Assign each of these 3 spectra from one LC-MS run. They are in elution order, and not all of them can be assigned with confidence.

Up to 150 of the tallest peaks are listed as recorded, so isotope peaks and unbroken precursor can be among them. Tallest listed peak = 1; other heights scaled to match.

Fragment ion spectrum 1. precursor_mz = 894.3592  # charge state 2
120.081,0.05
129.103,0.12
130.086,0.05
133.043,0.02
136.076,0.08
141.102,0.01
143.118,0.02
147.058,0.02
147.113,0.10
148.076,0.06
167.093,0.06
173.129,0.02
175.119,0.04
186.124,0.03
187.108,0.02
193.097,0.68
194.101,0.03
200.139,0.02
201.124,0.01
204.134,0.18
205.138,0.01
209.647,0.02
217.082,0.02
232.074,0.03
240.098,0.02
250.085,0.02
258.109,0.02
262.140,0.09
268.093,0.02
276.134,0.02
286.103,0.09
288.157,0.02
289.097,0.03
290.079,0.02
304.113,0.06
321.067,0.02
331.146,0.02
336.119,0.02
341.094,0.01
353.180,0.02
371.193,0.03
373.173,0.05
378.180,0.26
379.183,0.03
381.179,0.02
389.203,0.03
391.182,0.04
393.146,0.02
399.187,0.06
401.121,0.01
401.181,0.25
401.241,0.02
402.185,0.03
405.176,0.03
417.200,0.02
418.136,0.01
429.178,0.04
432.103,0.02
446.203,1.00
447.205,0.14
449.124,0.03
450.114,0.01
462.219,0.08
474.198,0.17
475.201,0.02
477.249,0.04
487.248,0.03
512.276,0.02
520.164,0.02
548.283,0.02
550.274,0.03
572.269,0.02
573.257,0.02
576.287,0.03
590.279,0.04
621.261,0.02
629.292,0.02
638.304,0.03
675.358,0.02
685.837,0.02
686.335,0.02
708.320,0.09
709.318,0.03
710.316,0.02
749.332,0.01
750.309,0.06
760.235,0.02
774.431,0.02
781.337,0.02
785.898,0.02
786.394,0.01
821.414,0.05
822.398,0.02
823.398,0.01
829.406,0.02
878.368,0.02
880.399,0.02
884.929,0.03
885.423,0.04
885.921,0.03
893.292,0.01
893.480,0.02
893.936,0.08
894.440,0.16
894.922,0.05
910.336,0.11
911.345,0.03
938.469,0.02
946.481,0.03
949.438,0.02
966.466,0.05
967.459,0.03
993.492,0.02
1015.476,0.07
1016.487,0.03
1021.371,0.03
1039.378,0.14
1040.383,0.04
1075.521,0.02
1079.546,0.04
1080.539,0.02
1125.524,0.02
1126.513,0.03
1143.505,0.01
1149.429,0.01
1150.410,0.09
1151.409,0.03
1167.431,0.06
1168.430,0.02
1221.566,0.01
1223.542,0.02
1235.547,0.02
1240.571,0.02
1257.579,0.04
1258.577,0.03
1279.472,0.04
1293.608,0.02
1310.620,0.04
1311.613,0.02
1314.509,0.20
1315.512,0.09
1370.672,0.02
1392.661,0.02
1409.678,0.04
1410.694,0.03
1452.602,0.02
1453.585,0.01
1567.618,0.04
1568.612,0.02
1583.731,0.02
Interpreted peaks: a1 193.097, immonium Y 136.076, y1 175.119, y13 1567.618, y4 576.287, a1 M+1 194.101, y8 946.481, y5 675.358, y10 1235.547, b2 336.119, y9 1075.521, y13 M+1 1568.612, y6 774.431, b3 393.146, immonium C(cam) 133.043, y12 1452.602
Proposed peptide: (cam)-YDGC(cam)C(cam)EGDVVQC(cam)IR
Confidence: likely

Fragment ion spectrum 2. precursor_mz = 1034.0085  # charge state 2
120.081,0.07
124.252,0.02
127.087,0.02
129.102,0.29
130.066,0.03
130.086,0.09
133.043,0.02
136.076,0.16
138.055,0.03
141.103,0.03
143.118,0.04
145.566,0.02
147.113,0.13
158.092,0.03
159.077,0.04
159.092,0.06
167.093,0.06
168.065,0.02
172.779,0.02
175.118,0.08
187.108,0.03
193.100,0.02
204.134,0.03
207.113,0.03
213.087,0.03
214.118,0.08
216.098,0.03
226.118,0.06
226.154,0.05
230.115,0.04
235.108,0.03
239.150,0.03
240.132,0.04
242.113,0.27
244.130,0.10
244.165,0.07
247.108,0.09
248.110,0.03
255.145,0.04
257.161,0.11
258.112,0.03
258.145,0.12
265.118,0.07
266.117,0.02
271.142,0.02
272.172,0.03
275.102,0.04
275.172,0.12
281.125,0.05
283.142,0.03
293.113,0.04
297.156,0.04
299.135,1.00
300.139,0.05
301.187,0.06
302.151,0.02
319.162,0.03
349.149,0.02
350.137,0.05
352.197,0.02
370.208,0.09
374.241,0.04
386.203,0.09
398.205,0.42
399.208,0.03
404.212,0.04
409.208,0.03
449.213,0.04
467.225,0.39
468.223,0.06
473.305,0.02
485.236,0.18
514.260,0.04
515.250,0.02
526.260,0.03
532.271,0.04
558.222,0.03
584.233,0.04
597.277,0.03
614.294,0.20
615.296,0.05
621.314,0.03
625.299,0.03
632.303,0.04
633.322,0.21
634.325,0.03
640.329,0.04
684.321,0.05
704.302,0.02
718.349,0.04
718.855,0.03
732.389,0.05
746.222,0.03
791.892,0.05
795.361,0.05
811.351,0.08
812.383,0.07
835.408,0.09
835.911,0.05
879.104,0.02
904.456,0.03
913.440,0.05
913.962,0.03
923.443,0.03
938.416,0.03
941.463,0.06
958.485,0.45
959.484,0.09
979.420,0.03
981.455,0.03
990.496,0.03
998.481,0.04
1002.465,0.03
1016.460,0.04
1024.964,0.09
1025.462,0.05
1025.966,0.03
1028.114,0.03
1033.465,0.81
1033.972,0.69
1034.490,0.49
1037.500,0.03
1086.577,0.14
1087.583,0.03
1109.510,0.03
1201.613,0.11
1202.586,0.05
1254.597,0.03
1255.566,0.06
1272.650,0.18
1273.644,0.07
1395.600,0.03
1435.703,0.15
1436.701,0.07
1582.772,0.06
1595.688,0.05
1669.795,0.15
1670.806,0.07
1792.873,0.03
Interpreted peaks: b3 299.135, y8 958.485, b4 398.205, b5-H2O 467.225, y1-H2O 129.102, b2 242.113, y5 633.322, b6-H2O 614.294, b5 485.236, y11 1272.650, immonium Y 136.076, y12 1435.703, y14 1669.795, y9 1086.577, y1 147.113, y2-NH3 258.145, y2 275.172, y10 1201.613, y2-H2O 257.161, DK internal 244.130, y14 2+ 835.408, y3-H2O 386.203, y1-NH3 130.086, a4 370.208, y8 M+1 959.484, a2 214.118, immonium F 120.081, y11 M+1 1273.644, y12 M+1 1436.701, y14 M+1 1670.806, y13 1582.772, y8-NH3 941.463, y16 2+ 913.440, b7 795.361, YAD internal 350.137, y6 732.389, PEVTQE internal 684.321, y13 2+ 791.892, b3-H2O 281.125, b6-H2O M+1 615.296, b3 M+1 300.139, KP internal 226.154, y14 2+ M+1 835.911, y4 532.271, b6 632.303, TQ internal 230.115, y3 404.212, y4-H2O 514.260, y12 2+ 718.349, b10 1109.510, SF internal 235.108, y12 2+ M+1 718.855, y9 M+1 1087.583, SF-CO internal 207.113, VS internal 187.108, b4 M+1 399.208, y5 M+1 634.325, y16-H2O 2+ 904.456, a3 271.142, y4-NH3 515.250
Proposed peptide: (fo)-NVGVSFYADKPEVTQEQK
Confidence: very likely
Calculated monoisotopic mass: 2065.9956 Da

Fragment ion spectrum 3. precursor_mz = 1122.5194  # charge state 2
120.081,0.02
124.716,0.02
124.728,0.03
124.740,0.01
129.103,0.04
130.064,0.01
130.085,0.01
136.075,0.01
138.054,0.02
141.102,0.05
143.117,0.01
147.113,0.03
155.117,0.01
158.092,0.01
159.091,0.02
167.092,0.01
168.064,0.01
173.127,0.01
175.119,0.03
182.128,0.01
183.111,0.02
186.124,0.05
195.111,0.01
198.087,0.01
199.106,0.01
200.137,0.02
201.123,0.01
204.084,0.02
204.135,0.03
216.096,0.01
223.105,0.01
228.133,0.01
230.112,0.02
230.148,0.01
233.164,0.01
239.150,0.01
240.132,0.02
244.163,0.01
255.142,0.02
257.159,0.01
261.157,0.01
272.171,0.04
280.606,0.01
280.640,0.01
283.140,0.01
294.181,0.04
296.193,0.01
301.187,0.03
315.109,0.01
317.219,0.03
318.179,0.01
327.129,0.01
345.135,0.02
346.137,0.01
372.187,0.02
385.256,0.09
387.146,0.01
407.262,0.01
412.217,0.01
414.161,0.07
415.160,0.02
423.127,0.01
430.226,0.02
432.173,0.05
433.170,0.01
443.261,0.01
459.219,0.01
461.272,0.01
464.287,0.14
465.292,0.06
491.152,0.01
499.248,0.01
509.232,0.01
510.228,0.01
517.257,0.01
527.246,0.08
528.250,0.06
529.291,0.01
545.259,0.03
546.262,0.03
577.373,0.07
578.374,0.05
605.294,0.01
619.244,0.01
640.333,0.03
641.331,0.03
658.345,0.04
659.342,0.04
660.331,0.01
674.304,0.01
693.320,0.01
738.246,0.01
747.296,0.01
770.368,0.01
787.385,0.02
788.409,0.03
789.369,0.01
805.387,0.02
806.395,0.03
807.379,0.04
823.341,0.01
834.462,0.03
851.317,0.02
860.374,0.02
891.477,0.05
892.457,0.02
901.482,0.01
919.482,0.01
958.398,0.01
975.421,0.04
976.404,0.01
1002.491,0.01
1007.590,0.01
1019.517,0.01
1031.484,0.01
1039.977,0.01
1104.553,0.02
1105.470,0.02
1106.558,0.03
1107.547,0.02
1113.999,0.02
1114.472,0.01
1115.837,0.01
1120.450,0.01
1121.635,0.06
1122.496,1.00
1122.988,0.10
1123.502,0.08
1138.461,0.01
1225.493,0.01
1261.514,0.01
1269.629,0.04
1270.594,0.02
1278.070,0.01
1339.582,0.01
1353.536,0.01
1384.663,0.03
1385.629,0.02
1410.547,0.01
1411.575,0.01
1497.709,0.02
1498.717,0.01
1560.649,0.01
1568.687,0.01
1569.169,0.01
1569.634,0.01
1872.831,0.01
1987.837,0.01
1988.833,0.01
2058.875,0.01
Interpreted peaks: y4 464.287, y5 577.373, y4 M+1 465.292, y8 891.477, b1 186.124, y5 M+1 578.374, y1-H2O 129.103, b8 975.421, y2 294.181, y11 1269.629, y1 147.113, y10 1106.558, y7 834.462, y12 1384.663, immonium F 120.081, b3 372.187, b7 860.374, b2-NH3 240.132, y13 1497.709, p-NH3 2+ 1113.999, b9 1138.461, b5 619.244, immonium Y 136.075, b10 1225.493, y9-NH3 1002.491, b2-H2O 239.150, b2 257.159, y16 1872.831, y1-NH3 130.085, y9 1019.517, y13 M+1 1498.717, y3 407.262, b6 747.296, GPC(cam) internal 315.109, DSC(cam)Q internal 491.152, GLF internal 318.179, b4 459.219, b8-NH3 958.398, QGP internal 283.140, b9-H2O 1120.450
Proposed peptide: (cam)-KADSC(cam)QLDYSQGPC(cam)LGLFK
Confidence: likely
Other possibilities: K(cam)ADSC(cam)QLDYSQGPC(cam)LGLFK (long shot)

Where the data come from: Cleavage enzyme: trypsin. The measurements used Q Exactive HF as the mass spectrometer and HCD for fragmentation.